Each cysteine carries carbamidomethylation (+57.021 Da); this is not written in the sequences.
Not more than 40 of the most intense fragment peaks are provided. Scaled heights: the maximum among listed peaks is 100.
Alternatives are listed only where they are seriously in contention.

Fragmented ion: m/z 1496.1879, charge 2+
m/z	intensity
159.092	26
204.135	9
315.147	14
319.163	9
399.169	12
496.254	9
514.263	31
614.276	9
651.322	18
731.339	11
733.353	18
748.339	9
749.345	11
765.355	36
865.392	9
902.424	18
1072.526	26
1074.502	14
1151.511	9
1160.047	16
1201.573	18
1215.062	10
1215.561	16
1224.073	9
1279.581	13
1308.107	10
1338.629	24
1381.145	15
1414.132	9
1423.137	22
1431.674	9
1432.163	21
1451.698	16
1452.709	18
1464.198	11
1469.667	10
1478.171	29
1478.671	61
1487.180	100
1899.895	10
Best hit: ETWQQGN(+0.98)TFTCSVLHEGLHNHHTEK, probability 15%; ETWQQGNTFTCSVLHEGLHNHHTEK picked at isotope +1, probability 10%; ETWQQ(+0.98)GNTFTCSVLHEGLHNHHTEK, probability 10%
Measured neutral mass: 2990.361 Da
Assignments (best match):
* 159.09 = W immonium
* 315.15 = internal WQ
* 399.17 = b(3)-H2O
* 496.25 = y(4)-H2O
* 514.26 = y(4)
* 651.32 = y(5)
* 748.34 = y(6)-NH3
* 765.36 = y(6)
* 902.42 = y(7)
* 1072.53 = y(9)
* 1151.51 = y(20)-NH3++
* 1160.05 = y(20)++
* 1201.57 = y(10)
* 1215.06 = y(21)-H2O++
* 1215.56 = y(21)-NH3++
* 1224.07 = y(21)++
* 1279.58 = y(22)-NH3++
* 1338.63 = y(11)
* 1381.15 = y(23)++
* 1414.13 = b(24)-H2O++
* 1423.14 = b(24)++
* 1431.67 = y(24)++
* 1451.70 = y(12)
* 1452.71 = y(12) isotope
* 1487.18 = prec-H2O++

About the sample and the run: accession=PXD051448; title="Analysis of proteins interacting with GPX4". In terms of species, the sample is from Homo sapiens. Cells lysed in NP40 buffer with protease/phosphatase inhibitors; 250 µg lysate incubated with anti-Flag magnetic beads, washed, bound proteins resolved by SDS-PAGE; LC-MS/MS on LTQ Orbitrap. Sample conditions: strain: A375; material: cell lysate; genotype: empty vector; extract: anti-Flag immunoprecipitation. Proteolysis: trypsin. The mass spectrometer used was LTQ Orbitrap, with HCD as the fragmentation method.